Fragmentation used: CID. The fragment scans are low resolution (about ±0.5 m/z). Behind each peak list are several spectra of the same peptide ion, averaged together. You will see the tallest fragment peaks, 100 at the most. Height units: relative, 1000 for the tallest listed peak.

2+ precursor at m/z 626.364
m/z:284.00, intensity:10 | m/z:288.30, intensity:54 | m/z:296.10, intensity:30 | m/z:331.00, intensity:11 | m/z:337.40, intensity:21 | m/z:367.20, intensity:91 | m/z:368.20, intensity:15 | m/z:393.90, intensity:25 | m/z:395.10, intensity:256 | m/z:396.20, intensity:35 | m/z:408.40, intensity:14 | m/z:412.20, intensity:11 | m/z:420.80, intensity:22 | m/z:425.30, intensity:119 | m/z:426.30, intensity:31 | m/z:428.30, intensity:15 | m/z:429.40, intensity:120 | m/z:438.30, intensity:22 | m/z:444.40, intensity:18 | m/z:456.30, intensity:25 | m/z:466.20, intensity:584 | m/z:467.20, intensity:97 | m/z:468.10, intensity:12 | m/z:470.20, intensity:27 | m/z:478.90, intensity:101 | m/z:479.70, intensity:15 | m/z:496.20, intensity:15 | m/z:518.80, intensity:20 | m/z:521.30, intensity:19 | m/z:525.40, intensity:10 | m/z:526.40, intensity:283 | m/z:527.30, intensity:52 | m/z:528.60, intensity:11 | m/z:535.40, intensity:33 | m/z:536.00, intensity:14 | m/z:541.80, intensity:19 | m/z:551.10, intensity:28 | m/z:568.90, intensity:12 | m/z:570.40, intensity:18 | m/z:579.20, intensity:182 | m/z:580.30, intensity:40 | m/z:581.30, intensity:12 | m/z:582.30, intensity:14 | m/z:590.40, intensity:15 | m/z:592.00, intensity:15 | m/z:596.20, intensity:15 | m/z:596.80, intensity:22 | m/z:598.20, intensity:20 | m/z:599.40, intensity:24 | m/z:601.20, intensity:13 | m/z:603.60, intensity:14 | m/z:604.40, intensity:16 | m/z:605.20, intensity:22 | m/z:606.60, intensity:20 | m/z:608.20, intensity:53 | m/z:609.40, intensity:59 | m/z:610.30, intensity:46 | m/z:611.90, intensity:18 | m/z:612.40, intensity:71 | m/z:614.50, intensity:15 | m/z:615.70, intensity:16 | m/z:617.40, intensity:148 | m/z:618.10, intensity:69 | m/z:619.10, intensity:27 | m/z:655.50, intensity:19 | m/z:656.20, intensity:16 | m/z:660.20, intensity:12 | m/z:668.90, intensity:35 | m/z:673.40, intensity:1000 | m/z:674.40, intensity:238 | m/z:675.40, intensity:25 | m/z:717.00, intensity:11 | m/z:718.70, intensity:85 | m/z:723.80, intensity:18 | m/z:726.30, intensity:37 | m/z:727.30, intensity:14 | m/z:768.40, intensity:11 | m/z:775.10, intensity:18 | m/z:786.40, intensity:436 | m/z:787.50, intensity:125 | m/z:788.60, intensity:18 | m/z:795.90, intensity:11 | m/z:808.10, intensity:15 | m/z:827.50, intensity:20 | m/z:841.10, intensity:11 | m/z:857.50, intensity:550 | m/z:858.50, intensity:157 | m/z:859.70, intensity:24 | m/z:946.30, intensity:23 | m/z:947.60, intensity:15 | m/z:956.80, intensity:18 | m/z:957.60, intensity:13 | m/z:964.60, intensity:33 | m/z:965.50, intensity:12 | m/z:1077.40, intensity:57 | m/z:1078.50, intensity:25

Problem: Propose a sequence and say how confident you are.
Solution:
1) Q[Gln->pyro-Glu]ALVAIFTHLR | 0.99

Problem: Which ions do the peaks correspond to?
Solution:
mz,ion
673.40,y5
466.20,b5
857.50,y7
786.40,y6
526.40,y4
395.10,b4
674.40,y5 M+1
579.20,b6
858.50,y7 M+1
617.40,precursor-18(2+)
787.50,y6 M+1
429.40,y7(2+)
425.30,y3
478.90,y8(2+)
467.20,b5 M+1
367.20,a4
1077.40,b10
288.30,y2
527.30,y4 M+1
580.30,b6 M+1
726.30,b7
396.20,b4 M+1
964.60,b9
535.40,y9(2+)
426.30,y3 M+1
296.10,b3
393.90,y6(2+)
1078.50,b10 M+1
337.40,y5(2+)
727.30,b7 M+1
965.50,b9 M+1

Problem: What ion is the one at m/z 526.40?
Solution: The peak at m/z 526.40 is assigned to y4, which represents the last 4 residues (THLR), charge 1+.

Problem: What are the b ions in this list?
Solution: b3, b4, b5, b6, b7, b9 and b10.

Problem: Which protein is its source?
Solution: Cytoplasmic dynein 1 heavy chain 1 (Dync1h1, P38650), residues 353 to 363.